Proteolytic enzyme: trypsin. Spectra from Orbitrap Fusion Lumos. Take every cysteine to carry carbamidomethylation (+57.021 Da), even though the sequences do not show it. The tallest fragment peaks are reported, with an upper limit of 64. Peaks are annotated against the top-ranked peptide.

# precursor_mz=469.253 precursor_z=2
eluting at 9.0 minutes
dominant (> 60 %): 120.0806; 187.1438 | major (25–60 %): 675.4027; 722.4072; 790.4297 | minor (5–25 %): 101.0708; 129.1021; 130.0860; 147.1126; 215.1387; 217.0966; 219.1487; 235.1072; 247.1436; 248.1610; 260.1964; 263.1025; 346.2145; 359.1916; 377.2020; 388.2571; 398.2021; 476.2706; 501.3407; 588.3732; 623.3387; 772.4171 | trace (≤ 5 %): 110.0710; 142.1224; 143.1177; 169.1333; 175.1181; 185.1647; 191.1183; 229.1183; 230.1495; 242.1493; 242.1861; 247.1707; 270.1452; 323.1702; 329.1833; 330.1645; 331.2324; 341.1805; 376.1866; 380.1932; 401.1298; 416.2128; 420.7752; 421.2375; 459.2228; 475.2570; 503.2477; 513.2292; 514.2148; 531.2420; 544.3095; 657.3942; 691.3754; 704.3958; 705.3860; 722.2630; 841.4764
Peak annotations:
120.0806,imm. F
129.1021,y1-H2O
130.0860,y1-NH3
147.1126,y1
235.1072,a2
242.1493,internal LGA
242.1861,y2-H2O
260.1964,y2
263.1025,b2
329.1833,internal SLGA
331.2324,y3
388.2571,y4
501.3407,y5
588.3732,y6
657.3942,y7-H2O
675.4027,y7
772.4171,y8-H2O
790.4297,y8
Rank 1: FDSSLGALK
Conf.: 0.99
PTMs: none | Formula: C42H68N10O14 | Theoretical neutral mass: 936.4916 Da | Matched intensity: 45% | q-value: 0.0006